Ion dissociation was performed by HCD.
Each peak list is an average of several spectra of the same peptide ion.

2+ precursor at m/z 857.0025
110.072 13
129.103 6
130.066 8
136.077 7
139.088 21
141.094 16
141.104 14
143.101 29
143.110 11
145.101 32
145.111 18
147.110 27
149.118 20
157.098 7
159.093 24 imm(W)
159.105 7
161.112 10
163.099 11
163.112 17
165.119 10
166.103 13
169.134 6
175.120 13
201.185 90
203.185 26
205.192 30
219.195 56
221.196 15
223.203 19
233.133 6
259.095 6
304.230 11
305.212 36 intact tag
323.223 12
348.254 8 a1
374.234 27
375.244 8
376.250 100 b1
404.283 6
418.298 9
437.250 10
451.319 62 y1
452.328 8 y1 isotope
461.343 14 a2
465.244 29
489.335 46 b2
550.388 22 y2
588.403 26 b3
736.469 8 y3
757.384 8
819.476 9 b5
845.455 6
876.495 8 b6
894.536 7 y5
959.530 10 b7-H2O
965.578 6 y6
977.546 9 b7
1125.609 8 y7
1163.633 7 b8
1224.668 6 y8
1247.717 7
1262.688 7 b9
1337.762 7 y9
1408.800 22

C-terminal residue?
K, lysine.

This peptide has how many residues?
Residue count: 10.

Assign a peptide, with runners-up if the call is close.
[iTRAQ8plex]-AIVC[Carbamidomethyl]AGTWVK[iTRAQ8plex]
Confidence in the match: 0.99
Alternative assignments: nothing close

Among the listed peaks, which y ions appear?
y1, y2, y3, y5, y6, y7, y8 and y9.

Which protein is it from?
N-methyl-L-tryptophan oxidase (solA, P40874), residues 196 to 205.